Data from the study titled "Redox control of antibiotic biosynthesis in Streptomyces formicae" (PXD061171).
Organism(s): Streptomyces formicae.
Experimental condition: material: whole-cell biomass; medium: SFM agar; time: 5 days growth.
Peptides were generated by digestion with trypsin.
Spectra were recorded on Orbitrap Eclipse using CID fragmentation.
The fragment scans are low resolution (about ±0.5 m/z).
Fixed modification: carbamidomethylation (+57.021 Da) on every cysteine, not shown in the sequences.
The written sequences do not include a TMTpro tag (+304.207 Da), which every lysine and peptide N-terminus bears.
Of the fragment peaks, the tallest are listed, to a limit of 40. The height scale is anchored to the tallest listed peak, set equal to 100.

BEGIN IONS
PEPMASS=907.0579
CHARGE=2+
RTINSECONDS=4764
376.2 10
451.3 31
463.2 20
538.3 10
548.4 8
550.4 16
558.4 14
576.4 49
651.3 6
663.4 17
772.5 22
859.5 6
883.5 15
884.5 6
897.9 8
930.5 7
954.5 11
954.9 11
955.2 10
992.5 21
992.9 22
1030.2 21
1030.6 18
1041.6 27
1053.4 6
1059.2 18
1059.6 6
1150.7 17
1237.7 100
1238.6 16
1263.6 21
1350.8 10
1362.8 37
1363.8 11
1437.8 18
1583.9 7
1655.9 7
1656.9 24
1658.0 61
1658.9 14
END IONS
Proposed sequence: ASLPVSAGYLVK
Match confidence: 0.99
Modifications: only the fixed ones
Share of listed intensity explained: 66%
Bond coverage: 9 of 11
Protein: Purple acid phosphatase/fibronectin domain protein (KY5_7861, A0A291QME8)
Residues: 113-124
Identified fragments: 376.2 b1, 451.3 y1, 463.2 b2, 548.4 a3, 550.4 y2, 558.4 b3-H2O, 576.4 b3, 663.4 y3, 772.5 b5, 859.5 b6, 883.5 y5, 884.5 y5 M+1, 897.9 prec-H2O 2+, 930.5 b7, 954.5 y6, 1041.6 y7, 1150.7 b9, 1237.7 y9, 1238.6 y9 M+1, 1263.6 b10, 1350.8 y10, 1362.8 b11, 1363.8 b11 M+1, 1437.8 y11